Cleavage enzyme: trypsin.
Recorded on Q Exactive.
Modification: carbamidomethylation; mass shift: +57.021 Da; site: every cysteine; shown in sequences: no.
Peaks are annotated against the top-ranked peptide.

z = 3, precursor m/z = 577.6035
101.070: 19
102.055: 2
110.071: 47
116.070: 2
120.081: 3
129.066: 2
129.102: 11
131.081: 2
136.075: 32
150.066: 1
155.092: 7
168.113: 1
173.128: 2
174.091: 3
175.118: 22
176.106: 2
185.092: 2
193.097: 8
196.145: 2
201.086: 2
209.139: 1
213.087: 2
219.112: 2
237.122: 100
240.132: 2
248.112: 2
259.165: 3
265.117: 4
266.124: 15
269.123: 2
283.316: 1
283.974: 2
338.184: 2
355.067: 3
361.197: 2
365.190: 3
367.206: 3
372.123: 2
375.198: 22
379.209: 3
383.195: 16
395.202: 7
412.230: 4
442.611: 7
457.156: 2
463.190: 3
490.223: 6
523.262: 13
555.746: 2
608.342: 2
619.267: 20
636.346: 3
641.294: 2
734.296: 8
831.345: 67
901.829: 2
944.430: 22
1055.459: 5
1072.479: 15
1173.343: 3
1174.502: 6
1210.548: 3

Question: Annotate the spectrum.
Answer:
| m/z | ion |
|---|---|
| 101.070 | Imm-Q |
| 102.055 | Imm-E |
| 110.071 | Imm-H |
| 136.075 | Imm-Y |
| 175.118 | y1 |
| 185.092 | internal PD-CO |
| 201.086 | internal AE |
| 213.087 | internal PD |
| 237.122 | a2 |
| 265.117 | b2 |
| 266.124 | internal HQ |
| 338.184 | internal TVH |
| 365.190 | internal VHQ |
| 375.198 | y3 |
| 379.209 | internal HQL |
| 395.202 | internal GTVH |
| 457.156 | internal PDED |
| 490.223 | y4 |
| 619.267 | y5 |
| 734.296 | y6 |
| 831.345 | y7 |
| 944.430 | y8 |
| 1055.459 | y9-NH3 |
| 1072.479 | y9 |

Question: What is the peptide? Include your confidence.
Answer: TYGTVHQLPDEDAER (0.99)